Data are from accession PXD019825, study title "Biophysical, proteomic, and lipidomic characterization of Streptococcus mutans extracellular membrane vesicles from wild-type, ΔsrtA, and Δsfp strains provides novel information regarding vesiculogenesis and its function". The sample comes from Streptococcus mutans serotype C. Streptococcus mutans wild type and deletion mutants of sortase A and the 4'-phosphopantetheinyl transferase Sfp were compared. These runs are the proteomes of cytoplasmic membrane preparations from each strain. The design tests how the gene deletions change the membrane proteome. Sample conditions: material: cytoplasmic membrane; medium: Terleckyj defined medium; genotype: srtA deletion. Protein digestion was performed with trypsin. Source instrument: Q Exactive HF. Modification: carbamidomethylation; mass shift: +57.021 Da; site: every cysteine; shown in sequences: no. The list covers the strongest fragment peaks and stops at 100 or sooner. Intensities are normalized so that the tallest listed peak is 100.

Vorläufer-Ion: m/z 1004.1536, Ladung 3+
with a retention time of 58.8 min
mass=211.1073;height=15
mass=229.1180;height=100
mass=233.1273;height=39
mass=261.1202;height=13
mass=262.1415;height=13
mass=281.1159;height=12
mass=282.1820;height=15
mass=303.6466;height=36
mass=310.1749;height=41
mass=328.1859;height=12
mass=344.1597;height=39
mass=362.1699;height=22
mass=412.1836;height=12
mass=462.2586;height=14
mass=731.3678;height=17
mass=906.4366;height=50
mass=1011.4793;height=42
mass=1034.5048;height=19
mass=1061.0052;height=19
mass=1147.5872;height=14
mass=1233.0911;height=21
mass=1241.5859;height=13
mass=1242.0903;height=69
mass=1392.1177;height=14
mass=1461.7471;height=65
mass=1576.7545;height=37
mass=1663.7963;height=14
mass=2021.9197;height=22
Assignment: EVVSNPYTVGETASN[Deamidated]GEKLQNQTTTVDK
Reliability: very likely, 90%
Alternatives: none
Mods: deamidation on N15; Molecular formula: C126H204N34O51; Calculated monoisotopic mass: 3009.4415 Da; Backbone bonds with an ion: 13 of 27; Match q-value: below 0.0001; Species: Streptococcus mutans; Precursor neutral mass: 3009.439 Da; Order not fixed by the main ion series: E1-V2, S4-N5, P6-T8, G10-A13, G16-K18, N21-T24, T25-V26, D27-K28
Labelled peaks:
- 229.1180: b2
- 1461.7471: y13
- 906.4366: y8
- 1011.4793: y19^2
- 310.1749: b3-H2O
- 344.1597: internal-PYT-H2O
- 233.1273: internal-PY-CO
- 1576.7545: y14
- 362.1699: internal-PYT
- 2021.9197: y19
- 1233.0911: y23-NH3^2
- 1061.0052: y20^2
- 1034.5048: y9
- 731.3678: y13^2
- 211.1073: b2-H2O
- 1147.5872: y10
- 1663.7963: y15
- 462.2586: y4
- 1241.5859: y23^2
- 262.1415: y2
- 261.1202: internal-PY
- 328.1859: b3